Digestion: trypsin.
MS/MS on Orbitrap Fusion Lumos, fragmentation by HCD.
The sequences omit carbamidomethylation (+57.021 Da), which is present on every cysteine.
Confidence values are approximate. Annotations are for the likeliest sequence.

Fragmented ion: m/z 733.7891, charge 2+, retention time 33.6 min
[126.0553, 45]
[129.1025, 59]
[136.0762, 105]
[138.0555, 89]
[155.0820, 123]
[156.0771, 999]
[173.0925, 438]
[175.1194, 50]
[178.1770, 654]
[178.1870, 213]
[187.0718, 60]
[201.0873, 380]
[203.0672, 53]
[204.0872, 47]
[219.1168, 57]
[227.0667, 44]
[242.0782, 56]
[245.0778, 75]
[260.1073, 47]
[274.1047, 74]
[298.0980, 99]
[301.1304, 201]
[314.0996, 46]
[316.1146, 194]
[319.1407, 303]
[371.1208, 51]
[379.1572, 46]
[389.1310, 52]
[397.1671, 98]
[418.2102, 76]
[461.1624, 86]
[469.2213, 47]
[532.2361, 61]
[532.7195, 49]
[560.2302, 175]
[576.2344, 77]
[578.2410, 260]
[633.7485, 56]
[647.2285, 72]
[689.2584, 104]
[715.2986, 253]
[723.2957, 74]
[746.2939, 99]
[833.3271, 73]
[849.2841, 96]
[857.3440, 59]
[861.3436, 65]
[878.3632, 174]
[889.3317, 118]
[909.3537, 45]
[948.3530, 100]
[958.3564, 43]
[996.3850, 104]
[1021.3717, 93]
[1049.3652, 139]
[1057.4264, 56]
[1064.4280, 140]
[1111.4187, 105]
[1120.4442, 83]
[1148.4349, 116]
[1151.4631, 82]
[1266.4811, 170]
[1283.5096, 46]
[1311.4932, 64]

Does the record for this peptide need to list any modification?
Modifications to report: none.

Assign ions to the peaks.
  156.0771 y1
  319.1407 y2
  418.2102 y3
  578.2410 y4
  715.2986 y5
  878.3632 y6
  1064.4280 y8
  532.7195 y8^2
  1151.4631 y9
  576.2344 y9^2
  1266.4811 y10
  633.7485 y10^2
  201.0873 b2
  316.1146 b3
  889.3317 b8
  1049.3652 b9
  1148.4349 b10
  1311.4932 b11
  301.1304 y2-H2O
  560.2302 y4-H2O
  689.2584 y11-H2O^2
  173.0925 a2
  861.3436 a8
  1021.3717 a9
  1120.4442 a10
  1283.5096 a11
  187.0718 int. GE
  203.0672 int. DS
  227.0667 int. ED-H2O
  245.0778 int. ED
  260.1073 int. CV
  274.1047 int. SGE
  298.0980 int. HC
  389.1310 int. EDSG
  397.1671 int. HCV
  461.1624 int. YHC
  136.0762 immonium Y

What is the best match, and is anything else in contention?
AEDSGEYHCVYH
Assignment confidence: very high
Next best: none

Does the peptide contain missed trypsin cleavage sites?
Zero.

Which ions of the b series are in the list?
b2, b3, b8, b9, b10 and b11.

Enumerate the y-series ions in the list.
y1, y2, y3, y4, y5, y6, y8, y9 and y10.

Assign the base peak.
The peak at m/z 156.0771 comes from y1, that is, the last residue (H), charge 1+.